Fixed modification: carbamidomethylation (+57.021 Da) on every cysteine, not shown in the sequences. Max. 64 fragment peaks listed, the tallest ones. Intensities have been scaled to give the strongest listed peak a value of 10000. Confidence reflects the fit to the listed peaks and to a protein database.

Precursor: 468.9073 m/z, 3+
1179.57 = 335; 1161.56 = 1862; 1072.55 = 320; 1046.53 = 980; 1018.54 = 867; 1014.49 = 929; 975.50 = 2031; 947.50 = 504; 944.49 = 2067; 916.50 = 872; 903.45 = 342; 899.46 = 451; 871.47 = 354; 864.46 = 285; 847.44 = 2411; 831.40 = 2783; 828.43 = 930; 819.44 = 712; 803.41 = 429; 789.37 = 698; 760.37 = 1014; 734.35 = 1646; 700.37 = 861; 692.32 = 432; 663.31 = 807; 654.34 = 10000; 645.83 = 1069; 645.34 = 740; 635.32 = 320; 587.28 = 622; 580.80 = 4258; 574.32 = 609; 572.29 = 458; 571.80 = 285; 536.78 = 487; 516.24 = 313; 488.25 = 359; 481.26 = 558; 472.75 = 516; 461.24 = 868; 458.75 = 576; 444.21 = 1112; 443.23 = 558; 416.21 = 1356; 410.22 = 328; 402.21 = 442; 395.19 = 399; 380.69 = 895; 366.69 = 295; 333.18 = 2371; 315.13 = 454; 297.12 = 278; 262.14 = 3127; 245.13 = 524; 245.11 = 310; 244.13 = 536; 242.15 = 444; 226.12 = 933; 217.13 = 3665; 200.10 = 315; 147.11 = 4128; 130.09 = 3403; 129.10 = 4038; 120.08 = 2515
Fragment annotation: 120.08 imm. F; 129.10 y1-H2O; 130.09 y1-NH3; 147.11 y1; 200.10 internal QA; 217.13 a2; 242.15 internal LQ; 244.13 y2-H2O; 245.11 y2-NH3; 245.13 b2; 262.14 y2; 315.13 internal QAD; 333.18 y3; 380.69 b6^2+; 416.21 b7^2+; 443.23 y4-H2O; 444.21 y4-NH3; 461.24 y4; 472.75 b8^2+; 516.24 internal TREE; 536.78 b9^2+; 571.80 y10-H2O^2+; 572.29 b10^2+; 574.32 y5; 580.80 y10^2+; 645.34 y11-H2O^2+; 645.83 y11-NH3^2+; 654.34 y11^2+; 760.37 b6; 803.41 a7; 831.40 b7; 903.45 y8; 916.50 a8; 944.49 b8; 1072.55 b9
Peptide: PFTREEALQADK
Chance of being right: 99%
Next best: n/a
PTMs: none; Chemical formula: C61H97N17O21; Theoretical neutral mass: 1403.7045 Da; Precursor error: -3.1 ppm; Cleavages seen: 9 of 11; Observed mass: 1403.700 Da; Termini: one end was not made by the enzyme

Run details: Proteins were digested with trypsin. Instrument: Orbitrap Exploris 480 (fragmentation by HCD).